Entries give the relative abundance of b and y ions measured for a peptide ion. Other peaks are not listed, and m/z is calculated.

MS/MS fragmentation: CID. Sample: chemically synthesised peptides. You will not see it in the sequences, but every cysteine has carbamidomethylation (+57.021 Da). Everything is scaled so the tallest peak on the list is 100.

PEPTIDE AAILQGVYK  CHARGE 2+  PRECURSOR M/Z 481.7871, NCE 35
410.750 ... 100 y(7)++
707.409 ... 72 y(6)+
594.325 ... 46 y(5)+
466.266 ... 43 y(4)+
369.250 ... 30 b(4)+
820.493 ... 29 y(7)+
256.166 ... 28 b(3)+
310.176 ... 18 y(2)+
653.398 ... 13 b(7)+
497.308 ... 10 b(5)+
816.461 ... 10 b(8)+
446.269 ... 8 y(8)++
409.245 ... 7 y(3)+
147.113 ... 6 y(1)+
143.081 ... 5 b(2)+
297.666 ... 3 y(5)++
354.208 ... 2 y(6)++
554.330 ... 2 b(6)+

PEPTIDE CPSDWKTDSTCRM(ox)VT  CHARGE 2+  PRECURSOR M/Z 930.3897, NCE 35
870.381 ... 100 y(7)+
700.818 ... 32 y(11)++
801.848 ... 30 y(13)++
1400.630 ... 27 y(11)+
1086.455 ... 25 y(9)+
460.150 ... 22 b(4)+
990.399 ... 22 b(8)+
821.326 ... 15 b(13)++
1214.550 ... 15 y(10)+
646.229 ... 10 b(5)+
774.324 ... 10 b(6)+
985.408 ... 10 y(8)+
758.332 ... 8 y(12)++
783.349 ... 8 y(6)+
682.301 ... 5 y(5)+
747.809 ... 5 b(12)++
850.374 ... 5 y(14)++
875.372 ... 5 b(7)+
345.123 ... 2 b(3)+
607.779 ... 2 y(10)++
1338.509 ... 2 b(11)+

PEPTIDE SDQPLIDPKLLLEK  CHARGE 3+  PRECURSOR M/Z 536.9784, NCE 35
639.905 ... 100 y(11)++
420.781 ... 43 y(7)++
478.295 ... 14 y(8)++
703.935 ... 11 y(12)++
769.373 ... 5 b(7)+
203.066 ... 4 b(2)+
331.125 ... 4 b(3)+
591.379 ... 4 y(10)++
654.346 ... 3 b(6)+
761.448 ... 2 y(13)++
840.555 ... 1 y(7)+

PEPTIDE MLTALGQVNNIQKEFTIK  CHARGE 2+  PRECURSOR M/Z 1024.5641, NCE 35
1006.593 ... 100 y(8)+
902.502 ... 50 y(16)++
1234.679 ... 41 y(10)+
1518.828 ... 36 y(13)+
759.917 ... 26 y(13)++
1333.747 ... 26 y(11)+
765.451 ... 23 y(6)+
816.459 ... 23 y(14)++
951.511 ... 22 b(17)++
893.509 ... 19 y(7)+
894.969 ... 18 b(16)++
1540.815 ... 16 b(14)+
1155.619 ... 15 b(11)+
814.449 ... 14 b(8)+
928.492 ... 14 b(9)+
1120.636 ... 14 y(9)+
508.313 ... 12 y(4)+
637.356 ... 12 y(5)+
851.978 ... 12 y(15)++
959.044 ... 12 y(17)++
1461.806 ... 12 y(12)+
770.911 ... 9 b(14)++
1631.911 ... 9 y(14)+
1687.884 ... 9 b(15)+
530.301 ... 8 b(5)+
844.445 ... 8 b(15)++
715.381 ... 7 b(7)+
1283.678 ... 7 b(12)+
361.245 ... 5 y(3)+
731.407 ... 5 y(12)++
1788.931 ... 5 b(16)+
1902.015 ... 5 b(17)+
587.322 ... 4 b(6)+
617.843 ... 4 y(10)++
667.377 ... 4 y(11)++
1042.535 ... 4 b(10)+
1411.773 ... 4 b(13)+
417.217 ... 3 b(4)+
706.390 ... 3 b(13)++
1702.949 ... 3 y(15)+

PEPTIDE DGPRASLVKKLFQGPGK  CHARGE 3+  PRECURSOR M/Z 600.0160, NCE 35
746.420 ... 100 y(7)+
583.356 ... 87 b(11)++
584.279 ... 75 b(6)+
796.431 ... 75 b(8)+
526.814 ... 62 b(10)++
633.336 ... 62 y(6)+
874.515 ... 62 y(8)+
437.761 ... 50 y(8)++
720.920 ... 50 b(13)++
826.468 ... 50 b(16)++
924.526 ... 50 b(9)+
501.808 ... 37 y(9)++
697.363 ... 37 b(7)+
749.430 ... 37 b(14)++
797.957 ... 37 b(15)++
358.208 ... 25 y(4)+
486.267 ... 25 y(5)+
551.343 ... 25 y(10)++
651.401 ... 25 y(12)++
656.890 ... 25 b(12)++
686.919 ... 12 y(13)++
1052.621 ... 12 b(10)+

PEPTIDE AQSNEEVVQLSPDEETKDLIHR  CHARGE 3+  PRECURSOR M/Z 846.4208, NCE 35
1169.580 ... 100 y(20)++
890.465 ... 50 y(15)++
720.360 ... 43 y(12)++
1004.521 ... 28 y(17)++
1126.064 ... 25 y(19)++
776.902 ... 23 y(13)++
940.000 ... 23 y(16)++
676.844 ... 21 y(11)++
1069.042 ... 14 y(18)++
1098.543 ... 6 b(10)+
758.332 ... 4 b(7)+
530.221 ... 3 b(5)+
538.346 ... 3 y(4)+
570.804 ... 3 y(9)++
628.318 ... 3 y(10)++
653.373 ... 3 y(5)+
882.516 ... 3 y(7)+
441.761 ... 2 y(7)++
659.263 ... 2 b(6)+
857.400 ... 2 b(8)+
985.458 ... 2 b(9)+
1182.072 ... 2 b(21)++
1185.575 ... 2 b(11)+
1352.680 ... 2 y(11)+
312.178 ... 1 y(2)+
425.262 ... 1 y(3)+
781.468 ... 1 y(6)+
1140.601 ... 1 y(9)+

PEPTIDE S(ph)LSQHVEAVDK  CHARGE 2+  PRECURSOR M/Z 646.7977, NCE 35
563.299 ... 100 y(10)++
506.757 ... 76 y(9)++
797.415 ... 44 y(7)+
432.245 ... 42 y(4)+
262.140 ... 41 y(2)+
561.288 ... 41 y(5)+
660.356 ... 28 y(6)+
1031.456 ... 28 b(9)+
925.474 ... 22 y(8)+
1146.483 ... 20 b(10)+
463.241 ... 16 y(8)++
861.350 ... 16 b(7)+
732.308 ... 14 b(6)+
399.211 ... 13 y(7)++
633.239 ... 13 b(5)+
1012.506 ... 12 y(9)+
361.208 ... 10 y(3)+
281.090 ... 7 b(2)+
932.387 ... 6 b(8)+
466.697 ... 5 b(8)++
368.122 ... 4 b(3)+
496.180 ... 4 b(4)+
330.682 ... 2 y(6)++
516.232 ... 2 b(9)++
573.745 ... 2 b(10)++
431.179 ... 1 b(7)++

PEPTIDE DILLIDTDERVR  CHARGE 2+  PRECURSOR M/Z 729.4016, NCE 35
671.888 ... 100 y(11)++
559.331 ... 56 y(4)+
775.406 ... 33 y(6)+
342.202 ... 28 b(3)+
388.206 ... 22 y(6)++
455.286 ... 22 b(4)+
615.346 ... 17 y(10)++
229.118 ... 11 b(2)+
430.288 ... 11 y(3)+
568.370 ... 11 b(5)+
683.397 ... 11 b(6)+
890.433 ... 11 y(7)+
1003.517 ... 6 y(8)+
1283.684 ... 6 b(11)+

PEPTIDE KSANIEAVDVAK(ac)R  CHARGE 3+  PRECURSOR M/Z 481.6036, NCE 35
416.262 ... 100 y(3)+
514.298 ... 96 b(5)+
630.357 ... 78 y(5)+
407.227 ... 48 b(8)++
515.330 ... 41 y(4)+
464.740 ... 38 b(9)++
714.378 ... 37 b(7)+
549.793 ... 32 b(11)++
345.224 ... 31 y(2)+
634.846 ... 28 b(12)++
315.682 ... 24 y(5)++
357.693 ... 20 b(7)++
928.473 ... 19 b(9)+
813.446 ... 18 b(8)+
465.256 ... 17 y(8)++
365.216 ... 14 y(6)++
258.169 ... 12 y(4)++
401.214 ... 11 b(4)+
643.341 ... 11 b(6)+
175.119 ... 8 y(1)+
929.505 ... 7 y(8)+
322.174 ... 6 b(6)++
729.425 ... 6 y(6)+
800.462 ... 5 y(7)+
208.634 ... 3 y(3)++
657.854 ... 2 y(12)++
614.338 ... 1 y(11)++

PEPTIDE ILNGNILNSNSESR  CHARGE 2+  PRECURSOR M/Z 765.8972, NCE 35
906.428 ... 100 y(8)+
793.344 ... 67 y(7)+
652.813 ... 36 y(12)++
679.301 ... 33 y(6)+
625.367 ... 23 b(6)+
1019.512 ... 23 y(9)+
1190.576 ... 17 y(11)+
592.269 ... 15 y(5)+
478.226 ... 14 y(4)+
738.451 ... 12 b(7)+
1304.619 ... 12 y(12)+
1133.555 ... 11 y(10)+
512.283 ... 9 b(5)+
709.355 ... 9 y(13)++
852.494 ... 8 b(8)+
262.151 ... 6 y(2)+
1269.643 ... 6 b(12)+
939.526 ... 5 b(9)+
341.218 ... 3 b(3)+
391.194 ... 3 y(3)+
398.240 ... 3 b(4)+
1053.569 ... 3 b(10)+
1140.601 ... 2 b(11)+
1356.675 ... 2 b(13)+

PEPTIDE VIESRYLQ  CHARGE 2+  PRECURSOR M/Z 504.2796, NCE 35
795.400 ... 100 y(6)+
861.483 ... 47 b(7)+
213.160 ... 30 b(2)+
666.357 ... 23 y(5)+
454.745 ... 10 y(7)++
748.399 ... 10 b(6)+
423.224 ... 9 y(3)+
585.336 ... 9 b(5)+
579.325 ... 8 y(4)+
342.202 ... 7 b(3)+
398.203 ... 7 y(6)++
147.076 ... 6 y(1)+
260.160 ... 5 y(2)+
429.234 ... 5 b(4)+
431.245 ... 5 b(7)++
908.484 ... 3 y(7)+
293.171 ... 2 b(5)++
374.703 ... 2 b(6)++

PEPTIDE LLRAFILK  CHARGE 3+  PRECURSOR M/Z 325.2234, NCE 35
430.789 ... 100 y(7)++
374.247 ... 32 y(6)++
373.281 ... 10 y(3)+
260.197 ... 7 y(2)+
301.195 ... 5 b(5)++
227.175 ... 4 b(2)+
601.382 ... 4 b(5)+
147.113 ... 2 y(1)+
260.678 ... 2 y(4)++
357.737 ... 2 b(6)++
130.602 ... 1 y(2)++
187.144 ... 1 y(3)++